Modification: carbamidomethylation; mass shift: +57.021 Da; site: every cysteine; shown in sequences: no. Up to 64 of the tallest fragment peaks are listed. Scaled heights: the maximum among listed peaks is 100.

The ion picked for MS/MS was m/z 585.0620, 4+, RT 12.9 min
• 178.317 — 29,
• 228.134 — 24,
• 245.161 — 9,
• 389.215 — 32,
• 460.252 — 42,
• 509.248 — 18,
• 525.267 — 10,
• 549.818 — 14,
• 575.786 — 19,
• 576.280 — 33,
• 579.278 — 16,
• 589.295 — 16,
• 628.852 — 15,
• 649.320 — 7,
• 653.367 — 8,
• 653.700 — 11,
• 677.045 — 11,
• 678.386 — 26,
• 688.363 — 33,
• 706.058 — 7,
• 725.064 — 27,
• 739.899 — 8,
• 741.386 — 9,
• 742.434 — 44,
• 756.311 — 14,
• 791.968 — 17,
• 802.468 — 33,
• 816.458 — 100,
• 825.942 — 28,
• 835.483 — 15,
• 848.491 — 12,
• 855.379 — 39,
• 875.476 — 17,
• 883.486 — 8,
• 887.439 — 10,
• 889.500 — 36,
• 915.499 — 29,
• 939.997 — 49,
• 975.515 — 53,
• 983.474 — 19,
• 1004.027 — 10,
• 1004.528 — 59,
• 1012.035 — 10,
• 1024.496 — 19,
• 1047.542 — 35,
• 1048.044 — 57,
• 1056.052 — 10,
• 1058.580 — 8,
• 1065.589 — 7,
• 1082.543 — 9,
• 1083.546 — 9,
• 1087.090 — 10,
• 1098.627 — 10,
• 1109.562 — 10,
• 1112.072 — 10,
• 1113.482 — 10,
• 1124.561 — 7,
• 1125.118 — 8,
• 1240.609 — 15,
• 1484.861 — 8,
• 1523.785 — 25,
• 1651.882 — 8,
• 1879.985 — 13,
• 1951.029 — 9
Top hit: VQSGAEVKKPGASVKVSCKASGY
Probability correct: 99%
Modifications: only the fixed ones; Theoretical neutral mass: 2336.2158 Da; Explained intensity: 74%; Bond coverage: 20 of 22; Precursor neutral mass: 2336.219 Da
Matched peaks:
• 178.317 — 29 = ?,
• 228.134 — 24 = b2,
• 245.161 — 9 = c2,
• 389.215 — 32 = c4,
• 460.252 — 42 = c5,
• 509.248 — 18 = z5,
• 525.267 — 10 = y5,
• 549.818 — 14 = c11^2,
• 575.786 — 19 = ?,
• 576.280 — 33 = ?,
• 579.278 — 16 = ?,
• 589.295 — 16 = c6,
• 628.852 — 15 = c13^2,
• 649.320 — 7 = z13^2,
• 653.367 — 8 = c19^3,
• 653.700 — 11 = c19^3+i,
• 677.045 — 11 = c20^3,
• 678.386 — 26 = c14^2,
• 688.363 — 33 = c7,
• 706.058 — 7 = c21^3,
• 725.064 — 27 = c22^3,
• 739.899 — 8 = ?,
• 741.386 — 9 = z22^3,
• 742.434 — 44 = c15^2,
• 756.311 — 14 = z7,
• 791.968 — 17 = c16^2,
• 802.468 — 33 = ?,
• 816.458 — 100 = c8,
• 825.942 — 28 = z16^2,
• 835.483 — 15 = c17^2,
• 848.491 — 12 = ?,
• 855.379 — 39 = z8,
• 875.476 — 17 = z17^2,
• 883.486 — 8 = y17^2,
• 887.439 — 10 = ?,
• 889.500 — 36 = ?,
• 915.499 — 29 = c18^2,
• 939.997 — 49 = z18^2,
• 975.515 — 53 = z19^2,
• 983.474 — 19 = z9,
• 1004.027 — 10 = z20^2,
• 1004.528 — 59 = ?,
• 1012.035 — 10 = y20^2,
• 1024.496 — 19 = ?,
• 1047.542 — 35 = z21^2,
• 1048.044 — 57 = z21^2+i,
• 1056.052 — 10 = ?,
• 1058.580 — 8 = c21^2,
• 1065.589 — 7 = ?,
• 1082.543 — 9 = z10,
• 1083.546 — 9 = z10+1,
• 1087.090 — 10 = c22^2,
• 1098.627 — 10 = c11,
• 1109.562 — 10 = ?,
• 1112.072 — 10 = ?,
• 1113.482 — 10 = ?,
• 1124.561 — 7 = ?,
• 1125.118 — 8 = ?,
• 1240.609 — 15 = z12,
• 1484.861 — 8 = ?,
• 1523.785 — 25 = z15+1,
• 1651.882 — 8 = z16+1,
• 1879.985 — 13 = z18+1,
• 1951.029 — 9 = z19+1

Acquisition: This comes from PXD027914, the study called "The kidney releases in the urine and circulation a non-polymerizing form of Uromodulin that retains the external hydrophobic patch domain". The sample material stems from Homo sapiens. Conditions of this sample: method: Orbitrap Fusion Lumos, chymotrypsin digest, EThcD. Protease used: chymotrypsin. Fragment ions were generated by EThcD.